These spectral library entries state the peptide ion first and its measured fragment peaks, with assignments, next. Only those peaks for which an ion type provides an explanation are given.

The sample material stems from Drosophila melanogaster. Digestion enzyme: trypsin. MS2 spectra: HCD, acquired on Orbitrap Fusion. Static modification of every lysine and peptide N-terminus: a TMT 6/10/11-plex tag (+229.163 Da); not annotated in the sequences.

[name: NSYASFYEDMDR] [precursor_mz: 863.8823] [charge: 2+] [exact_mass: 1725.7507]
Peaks
- [120.081,15] [imm(F)]
- [136.076,29] [imm(Y)]
- [158.092,13] [y1-NH3]
- [175.119,100] [y1]
- [230.170,98] [cleaved tag]
- [273.119,21] [y2-NH3]
- [290.146,7] [y2]
- [293.113,8] [int. YE]
- [316.218,17] [a1]
- [344.213,37] [b1]
- [403.250,21] [a2]
- [404.159,8] [y3-NH3]
- [408.140,14] [int. YED]
- [421.186,94] [y3]
- [431.245,35] [b2]
- [519.186,9] [y4-NH3]
- [536.213,25] [y4]
- [566.313,19] [a3]
- [594.308,34] [b3]
- [637.351,9] [a4]
- [665.256,6] [y5]
- [665.345,36] [b4]
- [724.382,7] [a5]
- [734.367,17] [b5-H2O]
- [752.377,47] [b5]
- [828.319,8] [y6]
- [855.371,11] [precursor-NH3++]
- [871.451,16] [a6]
- [881.434,10] [b6-H2O]
- [899.446,34] [b6]
- [975.387,8] [y7]
- [1034.513,6] [a7]
- [1062.418,13] [y8]
- [1062.508,11] [b7]
- [1133.455,18] [y9]
- [1191.551,7] [b8]
- [1296.517,10] [y10]
- [1306.578,15] [b9]
- [1383.550,13] [y11]
Probability: 0.99

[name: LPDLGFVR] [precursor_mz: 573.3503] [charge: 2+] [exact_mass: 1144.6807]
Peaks
- [120.081,31] [imm(F)]
- [158.092,6] [y1-NH3]
- [175.119,36] [y1]
- [230.170,100] [cleaved tag]
- [257.160,11] [y2-NH3]
- [315.259,39] [a1]
- [318.181,5] [int. LGF]
- [326.171,4] [int. PDL]
- [343.254,49] [b1]
- [383.192,4] [int. PDLG]
- [478.276,4] [y4]
- [530.260,6] [int. PDLGF]
- [555.333,43] [b3]
- [591.361,88] [y5]
- [706.388,5] [y6]
- [725.439,35] [b5]
- [786.413,5] [y7-NH3]
- [803.440,48] [y7]
- [844.513,11] [a6]
- [872.507,21] [b6]
Probability: 0.99

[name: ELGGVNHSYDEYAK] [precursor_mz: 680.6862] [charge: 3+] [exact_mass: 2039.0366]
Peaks
- [136.076,7] [imm(Y)]
- [207.088,13] [int. HS-H2O]
- [223.108,12] [int. SY-CO]
- [224.115,10] [int. NH-CO]
- [225.099,15] [int. HS]
- [230.171,66] [cleaved tag]
- [245.077,5] [int. DE]
- [251.103,4] [int. SY]
- [252.110,12] [int. NH]
- [279.098,4] [int. YD]
- [331.219,12] [a1]
- [359.214,37] [b1]
- [366.130,6] [int. SYD]
- [376.277,58] [y1]
- [408.141,4] [int. YDE]
- [444.304,5] [a2]
- [447.314,66] [y2]
- [460.247,15] [b7-NH3++]
- [468.760,25] [b7++]
- [472.298,18] [b2]
- [503.191,4] [int. HSYD]
- [503.271,21] [b8-H2O++]
- [512.276,16] [b8++]
- [529.320,17] [b3]
- [558.347,5] [a4]
- [586.342,68] [b4]
- [610.379,42] [y3]
- [642.813,8] [b10-NH3++]
- [643.311,8] [b10-NH3++ M+1]
- [651.323,10] [b10++]
- [651.824,15] [b10++ M+1]
- [657.416,29] [a5]
- [675.020,4] [precursor-NH3+++]
- [685.411,53] [b5]
- [721.411,10] [y4-H2O]
- [739.422,30] [y4]
- [771.460,13] [a6]
- [799.455,100] [b6]
- [854.450,25] [y5]
- [1017.514,15] [y6]
- [1104.547,11] [y7]
- [1105.550,11] [y7 M+1]
Probability: 0.99

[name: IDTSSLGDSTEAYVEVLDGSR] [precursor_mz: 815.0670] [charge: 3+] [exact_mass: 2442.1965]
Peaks
- [136.076,30] [imm(Y)]
- [158.092,9] [y1-NH3]
- [175.119,24] [y1]
- [201.123,11] [int. SL]
- [213.087,7] [int. TE-H2O]
- [229.118,16] [int. VE]
- [230.170,66] [cleaved tag]
- [231.097,9] [int. TE]
- [235.107,8] [int. AY]
- [286.139,12] [int. LGD]
- [315.258,7] [a1]
- [319.172,100] [y3]
- [343.253,15] [b1]
- [373.171,7] [int. SLGD]
- [417.172,8] [y4-NH3]
- [434.199,21] [y4]
- [458.280,23] [b2]
- [547.283,23] [y5]
- [559.328,16] [b3]
- [628.349,12] [b4-H2O]
- [646.354,49] [b4]
- [705.398,9] [a5]
- [715.381,49] [b5-H2O]
- [733.392,86] [b5]
- [757.383,9] [y7-H2O]
- [775.393,60] [y7]
- [818.481,12] [a6]
- [828.466,14] [b6-H2O]
- [846.476,43] [b6]
- [874.462,58] [y8]
- [903.497,24] [b7]
- [1018.524,57] [b8]
- [1037.524,45] [y9]
- [1087.543,12] [b9-H2O]
- [1105.555,16] [b9]
- [1108.561,35] [y10]
- [1188.591,9] [b10-H2O]
- [1237.602,14] [y11]
- [1335.644,11] [b11]
- [1338.650,6] [y12]
- [1406.683,9] [b12]
Probability: 0.90

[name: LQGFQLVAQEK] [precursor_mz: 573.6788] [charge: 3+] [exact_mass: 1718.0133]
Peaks
- [120.081,23] [imm(F)]
- [171.113,2] [int. VA]
- [185.165,3] [int. LV-CO]
- [200.103,5] [int. AQ]
- [213.160,2] [int. LV]
- [230.170,23] [cleaved tag]
- [276.134,3] [int. FQ]
- [308.186,7] [y3-H2O++]
- [315.259,3] [a1]
- [333.155,1] [int. QGF]
- [343.254,8] [b1]
- [344.197,1] [y4-NH3++]
- [376.275,43] [y1]
- [471.312,14] [b2]
- [487.307,6] [y2-H2O]
- [500.339,2] [a3]
- [505.318,42] [y2]
- [511.307,2] [b3-NH3]
- [528.334,51] [b3]
- [615.367,4] [y3-H2O]
- [616.350,16] [y3-NH3]
- [633.377,32] [y3]
- [647.408,13] [a4]
- [675.402,50] [b4]
- [687.386,5] [y4-NH3]
- [704.414,61] [y4]
- [775.466,14] [a5]
- [786.460,2] [y5-NH3]
- [803.460,100] [b5]
- [888.550,7] [a6]
- [899.517,2] [b6-NH3]
- [916.544,39] [b6]
- [1015.614,6] [b7]
- [1086.650,3] [b8]
Probability: 0.99

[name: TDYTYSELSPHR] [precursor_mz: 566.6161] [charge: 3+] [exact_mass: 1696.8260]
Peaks
- [136.076,100] [imm(Y)]
- [158.092,3] [y1-NH3]
- [175.119,33] [y1]
- [189.087,6] [int. SE-CO]
- [199.071,4] [int. SE-H2O]
- [205.119,9] [y3++]
- [207.124,3] [int. PH-CO]
- [217.082,9] [int. SE]
- [223.108,3] [int. YS-CO]
- [230.170,12] [cleaved tag]
- [233.092,6] [int. YS-H2O]
- [235.119,13] [int. PH]
- [248.635,3] [y4++]
- [251.103,3] [int. YS]
- [295.151,11] [y2-NH3]
- [312.178,9] [y2]
- [331.218,6] [b1]
- [360.693,2] [y6-H2O++]
- [392.204,18] [y3-NH3]
- [409.231,43] [y3]
- [446.245,84] [b2]
- [478.252,2] [y4-H2O]
- [479.236,4] [y4-NH3]
- [496.263,57] [y4]
- [581.314,13] [a3]
- [591.336,3] [y5-H2O]
- [592.319,2] [y5-NH3]
- [609.309,68] [b3]
- [609.346,51] [y5]
- [682.362,20] [a4]
- [692.346,46] [b4-H2O]
- [710.356,84] [b4]
- [720.379,6] [y6-H2O]
- [738.390,27] [y6]
- [807.412,6] [y7-H2O]
- [808.400,2] [y7-NH3]
- [825.422,56] [y7]
- [845.425,9] [a5]
- [855.410,5] [b5-H2O]
- [873.420,17] [b5]
- [932.458,3] [a6]
- [942.442,17] [b6-H2O]
- [960.452,11] [b6]
- [988.486,12] [y8]
- [1061.500,5] [a7]
- [1071.484,5] [b7-H2O]
- [1089.494,13] [b7]
Probability: 0.99